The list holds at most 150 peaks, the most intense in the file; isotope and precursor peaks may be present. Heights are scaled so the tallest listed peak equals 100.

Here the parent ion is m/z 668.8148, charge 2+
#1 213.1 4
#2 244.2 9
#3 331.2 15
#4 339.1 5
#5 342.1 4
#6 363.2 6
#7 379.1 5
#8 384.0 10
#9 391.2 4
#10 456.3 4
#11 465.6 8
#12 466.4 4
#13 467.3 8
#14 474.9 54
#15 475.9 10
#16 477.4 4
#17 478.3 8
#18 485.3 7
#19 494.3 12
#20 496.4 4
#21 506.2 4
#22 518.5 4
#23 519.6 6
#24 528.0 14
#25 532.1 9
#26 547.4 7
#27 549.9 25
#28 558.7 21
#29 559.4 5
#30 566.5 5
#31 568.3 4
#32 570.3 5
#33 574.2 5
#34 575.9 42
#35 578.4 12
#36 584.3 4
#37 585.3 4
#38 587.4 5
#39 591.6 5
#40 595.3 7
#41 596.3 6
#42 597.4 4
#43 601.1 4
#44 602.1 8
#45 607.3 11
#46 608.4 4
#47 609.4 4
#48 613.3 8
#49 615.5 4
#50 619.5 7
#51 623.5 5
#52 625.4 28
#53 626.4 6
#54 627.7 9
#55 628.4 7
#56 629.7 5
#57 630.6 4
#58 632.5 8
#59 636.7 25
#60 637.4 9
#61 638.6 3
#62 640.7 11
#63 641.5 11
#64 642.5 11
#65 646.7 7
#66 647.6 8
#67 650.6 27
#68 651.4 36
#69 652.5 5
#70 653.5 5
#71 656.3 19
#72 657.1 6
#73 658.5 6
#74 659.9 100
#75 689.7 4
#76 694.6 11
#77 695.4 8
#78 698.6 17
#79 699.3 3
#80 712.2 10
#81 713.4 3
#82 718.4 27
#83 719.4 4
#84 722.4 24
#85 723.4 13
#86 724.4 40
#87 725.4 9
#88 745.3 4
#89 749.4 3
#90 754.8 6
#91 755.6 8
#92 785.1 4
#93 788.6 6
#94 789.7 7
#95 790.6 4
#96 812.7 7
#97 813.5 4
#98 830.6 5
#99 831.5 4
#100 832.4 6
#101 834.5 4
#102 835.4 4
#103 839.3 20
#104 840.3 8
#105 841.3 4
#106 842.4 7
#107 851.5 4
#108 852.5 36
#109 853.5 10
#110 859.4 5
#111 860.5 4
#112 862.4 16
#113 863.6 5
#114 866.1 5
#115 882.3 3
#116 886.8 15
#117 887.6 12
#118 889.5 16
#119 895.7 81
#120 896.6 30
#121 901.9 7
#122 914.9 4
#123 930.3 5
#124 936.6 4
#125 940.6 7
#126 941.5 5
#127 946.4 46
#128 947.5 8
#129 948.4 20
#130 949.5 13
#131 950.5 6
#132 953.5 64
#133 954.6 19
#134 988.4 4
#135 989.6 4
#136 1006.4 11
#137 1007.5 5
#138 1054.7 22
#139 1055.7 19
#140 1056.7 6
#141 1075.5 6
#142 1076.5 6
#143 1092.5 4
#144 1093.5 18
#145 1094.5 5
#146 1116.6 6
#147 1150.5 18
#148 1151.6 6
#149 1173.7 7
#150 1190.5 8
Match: YGYTQVM(ox)FSPK 99%
Mods: oxidation on M7
Chemical formula: C62H89N13O18S
Theoretical neutral mass: 1335.6169 Da
Precursor mass error: -1.4 ppm
Share of listed intensity explained: 27%
Measured neutral mass: 1335.615 Da
Peak labels: y2 (244.2); y3 (331.2); y4 (478.3); y5 (625.4); y6 (724.4); y7 (852.5); y8 (953.5); y9 (1116.6); b3 (384.0); b4 (485.3); b5 (613.3); b7 (859.4); b8 (1006.4); b9 (1093.5); b10 (1190.5); y7-NH3 (835.4); b4-H2O (467.3); b5-H2O (595.3); b7-NH3 (842.4); b8-H2O (988.4); b9-H2O (1075.5); prec-H2O 2+ (659.9); y5 isotope (626.4); y6 isotope (725.4); y7 isotope (853.5); y8 isotope (954.6); b8 isotope (1007.5); b9 isotope (1094.5)

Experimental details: The sample: run type: fraction series; organism: Methanosaeta and Candidatus Velamenicoccus archaeovorus (enrichment culture); material: cells; medium: methanogenic medium with limonene as carbon source; extract: 10 000 S pellet (10kS cells); fraction: gel slice 04. Proteins were digested with trypsin. These are CID spectra acquired on LTQ Orbitrap Velos. Fragment tolerance: 0.5 m/z.